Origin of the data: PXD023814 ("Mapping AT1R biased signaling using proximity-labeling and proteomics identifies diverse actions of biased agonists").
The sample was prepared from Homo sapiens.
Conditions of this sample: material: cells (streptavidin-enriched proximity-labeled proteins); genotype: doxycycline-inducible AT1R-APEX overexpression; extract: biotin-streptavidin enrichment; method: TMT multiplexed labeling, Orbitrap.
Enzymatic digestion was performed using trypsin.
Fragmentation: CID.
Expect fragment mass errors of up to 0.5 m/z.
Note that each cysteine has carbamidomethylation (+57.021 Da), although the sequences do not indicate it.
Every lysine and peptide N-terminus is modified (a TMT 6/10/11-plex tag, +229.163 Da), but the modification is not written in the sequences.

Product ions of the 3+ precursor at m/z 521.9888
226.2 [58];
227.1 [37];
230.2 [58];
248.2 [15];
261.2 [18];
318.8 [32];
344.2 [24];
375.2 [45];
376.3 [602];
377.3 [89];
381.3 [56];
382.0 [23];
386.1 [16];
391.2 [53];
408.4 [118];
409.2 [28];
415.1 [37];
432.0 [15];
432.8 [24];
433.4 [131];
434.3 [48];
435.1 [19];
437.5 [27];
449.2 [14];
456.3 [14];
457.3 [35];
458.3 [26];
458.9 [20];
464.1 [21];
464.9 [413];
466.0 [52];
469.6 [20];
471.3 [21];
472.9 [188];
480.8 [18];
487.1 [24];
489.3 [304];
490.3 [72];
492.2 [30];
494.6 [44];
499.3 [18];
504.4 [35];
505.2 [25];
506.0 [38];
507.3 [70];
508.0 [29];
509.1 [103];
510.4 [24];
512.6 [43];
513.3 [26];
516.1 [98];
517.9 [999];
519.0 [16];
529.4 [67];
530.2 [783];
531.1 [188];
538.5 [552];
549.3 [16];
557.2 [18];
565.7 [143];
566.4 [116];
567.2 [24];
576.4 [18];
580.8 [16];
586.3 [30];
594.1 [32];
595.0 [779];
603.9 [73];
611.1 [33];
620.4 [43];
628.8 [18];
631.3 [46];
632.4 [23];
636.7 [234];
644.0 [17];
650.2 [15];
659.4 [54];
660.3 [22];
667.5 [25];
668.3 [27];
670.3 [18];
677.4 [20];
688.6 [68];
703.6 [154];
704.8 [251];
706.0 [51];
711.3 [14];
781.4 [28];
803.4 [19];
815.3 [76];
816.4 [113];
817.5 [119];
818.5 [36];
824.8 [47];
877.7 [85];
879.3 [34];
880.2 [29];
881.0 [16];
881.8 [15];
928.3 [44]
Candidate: VGASEAALFLK
Posterior probability: 40%
Runners-up: NVSDLGLFIK (prob. 25%)
More than one sequence is compatible with the scan.
Observed mass: 1562.945 Da
Peaks accounted for (best match): {"376.3": "y_1", "489.3": "y_2", "457.3": "b_3", "815.3": "b_7", "408.4": "b_7++", "464.9": "b_8++", "538.5": "b_9++", "595.0": "b_10++", "516.1": "precursor-H2O+++", "377.3": "y_1 13C", "490.3": "y_2 13C"}